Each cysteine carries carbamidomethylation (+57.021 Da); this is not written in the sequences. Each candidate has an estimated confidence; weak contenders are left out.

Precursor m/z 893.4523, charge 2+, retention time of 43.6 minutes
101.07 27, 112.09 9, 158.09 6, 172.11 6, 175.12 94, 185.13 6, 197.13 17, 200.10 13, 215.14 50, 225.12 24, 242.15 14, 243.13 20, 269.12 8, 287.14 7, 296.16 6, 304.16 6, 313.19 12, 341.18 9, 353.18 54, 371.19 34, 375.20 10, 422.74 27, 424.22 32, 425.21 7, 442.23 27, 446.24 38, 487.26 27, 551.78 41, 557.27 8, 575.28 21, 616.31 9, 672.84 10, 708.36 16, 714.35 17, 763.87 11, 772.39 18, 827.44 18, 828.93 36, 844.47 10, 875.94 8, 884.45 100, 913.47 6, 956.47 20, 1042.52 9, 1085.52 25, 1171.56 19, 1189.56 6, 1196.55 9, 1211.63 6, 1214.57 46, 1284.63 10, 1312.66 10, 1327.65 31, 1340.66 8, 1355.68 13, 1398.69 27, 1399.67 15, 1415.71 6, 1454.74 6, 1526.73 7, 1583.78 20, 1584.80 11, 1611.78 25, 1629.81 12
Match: ELQALEEELREAAER
Probability: 99%
Intensity explained: 85% | Backbone bonds with an ion: 12 of 14
Identified fragments:
mz,ion
101.07,Imm-Q
112.09,Imm-R-NH3
158.09,y1-NH3+
172.11,internal QA-CO
175.12,y1+
185.13,internal AL
200.10,internal QA
215.14,a2+
225.12,b2-H2O+
242.15,internal LQ
243.13,b2+
287.14,y2-NH3+
304.16,y2+
313.19,internal LQA
353.18,b3-H2O+
371.19,b3+
375.20,y3+
422.74,y7++
424.22,b4-H2O+
442.23,b4+
446.24,y4+
487.26,y8++
551.78,y9++
557.27,y5-H2O+
575.28,y5+
672.84,y11++
708.36,y12++
714.35,y6-NH3+
763.87,y13-NH3++
772.39,y13++
827.44,y7-NH3+
828.93,y14++
844.47,y7+
884.45,precursor-H2O++
956.47,y8-NH3+
1085.52,y9-NH3+
1211.63,b10+
1214.57,y10-NH3+
1312.66,a11+
1327.65,y11-NH3+
1340.66,b11+
1398.69,y12-NH3+
1415.71,y12+
1583.78,a14+
1611.78,b14+

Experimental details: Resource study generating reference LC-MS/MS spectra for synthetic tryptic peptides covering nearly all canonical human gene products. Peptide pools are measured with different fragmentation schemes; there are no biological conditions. The sample: run type: standard. How were the ions fragmented? By HCD. The sample consists of synthetic peptides.